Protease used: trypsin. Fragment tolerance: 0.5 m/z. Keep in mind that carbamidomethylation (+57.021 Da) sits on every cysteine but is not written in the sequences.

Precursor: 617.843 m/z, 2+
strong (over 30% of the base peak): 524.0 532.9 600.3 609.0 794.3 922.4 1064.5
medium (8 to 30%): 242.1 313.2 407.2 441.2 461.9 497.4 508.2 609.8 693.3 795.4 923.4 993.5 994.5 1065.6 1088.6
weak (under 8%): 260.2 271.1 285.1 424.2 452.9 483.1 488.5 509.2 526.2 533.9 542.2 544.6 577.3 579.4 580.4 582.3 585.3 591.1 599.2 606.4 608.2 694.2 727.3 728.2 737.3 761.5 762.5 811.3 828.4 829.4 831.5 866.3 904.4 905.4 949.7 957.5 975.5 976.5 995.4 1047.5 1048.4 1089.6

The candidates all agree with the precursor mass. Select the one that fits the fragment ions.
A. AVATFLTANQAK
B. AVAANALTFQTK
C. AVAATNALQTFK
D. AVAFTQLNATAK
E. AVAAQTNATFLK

Selected: E, AVAAQTNATFLK.

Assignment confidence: 99%
What each peak is:
242.1	b3
260.2	y2
285.1	a4
313.2	b4
407.2	y3
424.2	b5-NH3
441.2	b5
461.9	y8++
497.4	y9++
508.2	y4
509.2	y4 13C
532.9	y10++
542.2	b6
579.4	y5
582.3	y11++
609.0	prec-H2O++
693.3	y6
694.2	y6 13C
727.3	b8
728.2	b8 13C
794.3	y7
795.4	y7 13C
811.3	b9-NH3
828.4	b9
829.4	b9 13C
904.4	y8-H2O
905.4	y8-NH3
922.4	y8
923.4	y8 13C
957.5	b10-H2O
976.5	y9-NH3
993.5	y9
994.5	y9 13C
1047.5	y10-NH3
1064.5	y10
1065.6	y10 13C
1088.6	b11
1089.6	b11 13C